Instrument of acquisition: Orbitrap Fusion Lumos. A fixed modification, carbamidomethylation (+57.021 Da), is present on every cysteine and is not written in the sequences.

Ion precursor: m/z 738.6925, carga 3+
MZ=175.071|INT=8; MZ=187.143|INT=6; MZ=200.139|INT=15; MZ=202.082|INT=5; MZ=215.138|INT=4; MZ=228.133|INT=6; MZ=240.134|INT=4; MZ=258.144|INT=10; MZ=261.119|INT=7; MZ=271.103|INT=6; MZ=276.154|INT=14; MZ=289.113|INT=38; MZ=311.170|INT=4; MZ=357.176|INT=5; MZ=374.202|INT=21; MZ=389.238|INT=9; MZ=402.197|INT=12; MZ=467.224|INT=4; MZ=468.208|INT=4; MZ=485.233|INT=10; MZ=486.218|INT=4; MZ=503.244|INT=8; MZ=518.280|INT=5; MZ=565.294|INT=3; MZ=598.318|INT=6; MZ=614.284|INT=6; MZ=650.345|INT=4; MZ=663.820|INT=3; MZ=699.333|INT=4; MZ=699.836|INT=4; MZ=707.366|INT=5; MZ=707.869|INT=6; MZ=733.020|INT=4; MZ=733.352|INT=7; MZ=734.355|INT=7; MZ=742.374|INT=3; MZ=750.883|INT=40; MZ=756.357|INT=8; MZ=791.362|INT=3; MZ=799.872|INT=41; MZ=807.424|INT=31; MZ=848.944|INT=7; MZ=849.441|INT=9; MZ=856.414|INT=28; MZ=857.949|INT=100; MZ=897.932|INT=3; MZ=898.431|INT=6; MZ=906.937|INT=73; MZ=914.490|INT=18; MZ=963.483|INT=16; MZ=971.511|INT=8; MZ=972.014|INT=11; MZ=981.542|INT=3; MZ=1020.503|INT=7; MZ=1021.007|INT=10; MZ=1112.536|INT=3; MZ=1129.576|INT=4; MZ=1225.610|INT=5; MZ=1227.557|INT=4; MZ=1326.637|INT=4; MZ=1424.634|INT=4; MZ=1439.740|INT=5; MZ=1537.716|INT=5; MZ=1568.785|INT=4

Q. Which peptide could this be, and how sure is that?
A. SSNITISNAVGRLS[Phospho]SEEIEK
Estimated confidence: 90%
Runners-up: SSNITISNAVGRLSS[Phospho]EEIEK, 5%
The peaks do not settle the modification site.

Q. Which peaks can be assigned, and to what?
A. 276.154 [y2 +EK], 389.238 [y3 +I], 518.280 [y4 +E], 734.355 [y6 +SE], 1227.557 [y10], 614.284 [y10^2+], 1326.637 [y11 +V], 663.820 [y11^2+], 699.333 [y12^2+ +A], 756.357 [y13^2+ +N], 799.872 [y14^2+ +S], 856.414 [y15^2+ +I], 906.937 [y16^2+ +T], 963.483 [y17^2+ +I], 1020.503 [y18^2+ +N], 175.071 [b2 +SS], 289.113 [b3 +N], 402.197 [b4 +I], 503.244 [b5 +T], 258.144 [y2-H2O], 1129.576 [y10-H3PO4], 565.294 [y10-H3PO4^2+], 650.345 [y12-H3PO4^2+], 707.366 [y13-H3PO4^2+], 750.883 [y14-H3PO4^2+], 791.362 [y14-NH3^2+], 807.424 [y15-H3PO4^2+], 857.949 [y16-H3PO4^2+], 897.932 [y16-H2O^2+], 898.431 [y16-NH3^2+], 914.490 [y17-H3PO4^2+], 971.511 [y18-H3PO4^2+], 271.103 [b3-H2O], 485.233 [b5-H2O], 486.218 [b5-NH3], 598.318 [b6-H2O], 261.119 [a3], 374.202 [a4], 733.020 [parent-NH3^3+], 187.143 [int(IT-CO)], 200.139 [int(NI-CO)], 202.082 [int(SN)], 215.138 [int(IT)], 228.133 [int(NI)], 699.836 [y12^2+ 13C], 707.869 [y13-H3PO4^2+ 13C], 733.352 [parent-NH3^3+ 13C], 972.014 [y18-H3PO4^2+ 13C], 1021.007 [y18^2+ 13C]

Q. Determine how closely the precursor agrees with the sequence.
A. The m/z should be 738.6932 in theory, so the error is -0.9 ppm.